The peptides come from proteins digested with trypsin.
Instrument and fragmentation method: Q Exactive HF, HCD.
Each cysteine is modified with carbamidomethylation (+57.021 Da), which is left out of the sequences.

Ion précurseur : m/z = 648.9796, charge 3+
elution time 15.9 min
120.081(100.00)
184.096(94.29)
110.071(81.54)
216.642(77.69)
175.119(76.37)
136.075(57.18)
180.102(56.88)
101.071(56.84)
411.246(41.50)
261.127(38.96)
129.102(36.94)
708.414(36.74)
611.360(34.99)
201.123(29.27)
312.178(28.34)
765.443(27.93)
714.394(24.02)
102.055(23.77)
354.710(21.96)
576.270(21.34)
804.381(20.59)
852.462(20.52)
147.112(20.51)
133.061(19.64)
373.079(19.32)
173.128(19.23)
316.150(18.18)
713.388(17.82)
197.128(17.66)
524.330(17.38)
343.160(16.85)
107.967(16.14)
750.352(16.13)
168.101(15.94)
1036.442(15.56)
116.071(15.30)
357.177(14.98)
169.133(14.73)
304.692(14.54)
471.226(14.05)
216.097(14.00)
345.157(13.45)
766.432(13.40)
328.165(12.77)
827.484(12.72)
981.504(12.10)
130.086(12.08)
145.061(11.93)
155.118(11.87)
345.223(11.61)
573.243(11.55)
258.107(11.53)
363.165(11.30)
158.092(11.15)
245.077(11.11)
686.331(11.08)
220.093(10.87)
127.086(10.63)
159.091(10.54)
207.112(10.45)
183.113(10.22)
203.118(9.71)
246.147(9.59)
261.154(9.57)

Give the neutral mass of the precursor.
1943.917 Da, the result of (m/z minus 1.00728) times 3.

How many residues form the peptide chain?
The peptide is 16 residues long.

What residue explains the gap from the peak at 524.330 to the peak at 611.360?
It works out to 87.030, which fits serine (S) (residue mass 87.032).

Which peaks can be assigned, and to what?
y1 = 175.119; y2 = 312.178; y3 = 411.246; y4 = 524.330; y5 = 611.360; y6 = 708.414; y6²⁺ = 354.710; y7 = 765.443; y8 = 852.462; y9 = 981.504; b2 = 201.123; b5 = 686.331; y1-NH3 = 158.092; b2-H2O = 183.113; a2 = 173.128; imm Q = 101.071; imm E = 102.055; imm H = 110.071; imm Y = 136.075

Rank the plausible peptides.
ISK(succ)QEYDESGPSIVHR [90%]

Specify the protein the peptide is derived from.
Actin, cytoplasmic 2 (Actg1, P63260), residues 357 to 372 (not unique: other genes encoding it, 1).

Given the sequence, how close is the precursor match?
From the calculated m/z, 648.9814, an error of -2.8 ppm follows.

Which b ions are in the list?
b2 and b5.

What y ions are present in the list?
y1, y2, y3, y4, y5, y6, y7, y8 and y9.